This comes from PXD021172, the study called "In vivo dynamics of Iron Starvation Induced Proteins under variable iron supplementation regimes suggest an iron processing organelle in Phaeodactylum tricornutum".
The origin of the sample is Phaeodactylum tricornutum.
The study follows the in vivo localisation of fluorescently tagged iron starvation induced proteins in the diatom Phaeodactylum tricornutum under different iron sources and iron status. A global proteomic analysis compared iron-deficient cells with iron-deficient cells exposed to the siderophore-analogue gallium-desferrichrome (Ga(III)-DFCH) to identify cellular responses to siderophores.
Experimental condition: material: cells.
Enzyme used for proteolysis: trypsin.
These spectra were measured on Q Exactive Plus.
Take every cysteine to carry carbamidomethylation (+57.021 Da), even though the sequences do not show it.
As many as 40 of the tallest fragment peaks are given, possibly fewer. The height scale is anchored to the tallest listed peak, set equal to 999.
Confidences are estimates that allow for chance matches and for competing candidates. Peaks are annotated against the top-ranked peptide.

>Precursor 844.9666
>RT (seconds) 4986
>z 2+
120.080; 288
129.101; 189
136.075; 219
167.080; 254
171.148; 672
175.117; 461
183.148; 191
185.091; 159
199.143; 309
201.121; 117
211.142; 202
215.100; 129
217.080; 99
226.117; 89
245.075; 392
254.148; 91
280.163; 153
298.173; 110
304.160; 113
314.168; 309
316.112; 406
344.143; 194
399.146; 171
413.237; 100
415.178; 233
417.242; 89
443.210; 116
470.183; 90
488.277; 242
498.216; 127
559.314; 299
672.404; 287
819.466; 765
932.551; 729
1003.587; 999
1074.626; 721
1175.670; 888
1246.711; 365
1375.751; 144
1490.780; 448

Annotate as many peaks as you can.
- 175.117: y1
- 304.160: y2
- 417.242: y3
- 488.277: y4
- 559.314: y5
- 672.404: y6
- 819.466: y7
- 932.551: y8
- 1003.587: y9
- 1074.626: y10
- 1175.670: y11
- 1246.711: y12
- 1375.751: y13
- 1490.780: y14
- 199.143: b2
- 314.168: b3
- 443.210: b4
- 171.148: a2
- 215.100: internal VD
- 217.080: internal DE-CO
- 245.075: internal DE
- 316.112: internal DEA
- 344.143: internal VDE
- 415.178: internal VDEA
- 120.080: imm(F)

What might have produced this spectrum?
  VVDEATAALFLAALER [near certain]